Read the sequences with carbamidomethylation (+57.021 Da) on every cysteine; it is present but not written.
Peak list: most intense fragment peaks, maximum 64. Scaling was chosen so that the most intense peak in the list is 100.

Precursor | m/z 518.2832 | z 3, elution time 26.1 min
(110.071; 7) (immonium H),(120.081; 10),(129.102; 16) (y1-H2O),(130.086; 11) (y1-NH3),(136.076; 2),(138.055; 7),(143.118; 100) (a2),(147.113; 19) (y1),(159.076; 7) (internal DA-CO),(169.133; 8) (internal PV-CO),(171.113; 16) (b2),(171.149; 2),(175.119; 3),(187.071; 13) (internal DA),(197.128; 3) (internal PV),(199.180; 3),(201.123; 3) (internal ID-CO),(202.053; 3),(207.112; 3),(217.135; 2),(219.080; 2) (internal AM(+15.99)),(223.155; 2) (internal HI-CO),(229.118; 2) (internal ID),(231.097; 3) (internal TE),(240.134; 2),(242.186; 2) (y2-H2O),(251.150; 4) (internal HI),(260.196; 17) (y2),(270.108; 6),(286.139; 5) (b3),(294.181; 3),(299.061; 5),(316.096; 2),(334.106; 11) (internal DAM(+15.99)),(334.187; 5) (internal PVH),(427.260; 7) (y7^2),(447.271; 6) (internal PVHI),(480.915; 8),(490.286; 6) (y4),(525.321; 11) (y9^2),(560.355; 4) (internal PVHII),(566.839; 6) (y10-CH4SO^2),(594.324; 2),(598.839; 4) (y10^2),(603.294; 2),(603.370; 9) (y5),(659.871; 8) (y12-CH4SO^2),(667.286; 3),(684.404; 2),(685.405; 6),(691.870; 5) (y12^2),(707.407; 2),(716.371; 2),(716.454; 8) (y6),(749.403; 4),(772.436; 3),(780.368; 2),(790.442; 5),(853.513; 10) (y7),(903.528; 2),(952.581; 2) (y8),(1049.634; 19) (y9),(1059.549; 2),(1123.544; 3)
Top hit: GIDAM(+15.99)PVHIITELK
Confidence: 0.99
Theoretical neutral mass: 1551.8331 Da
Explained intensity: 78%
Order taken from the database: G1-I2, T11-E12

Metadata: Conditions of this sample: organism: SEM1b microbial consortium (Ruminiclostridium thermocellum, Coprothermobacter proteolyticus, Methanothermobacter thermautotrophicus and others); material: cells from culture; medium: spruce cellulose medium; time: 13 h. Peptides were generated by digestion with trypsin. Instrument and fragmentation method: Q Exactive, HCD.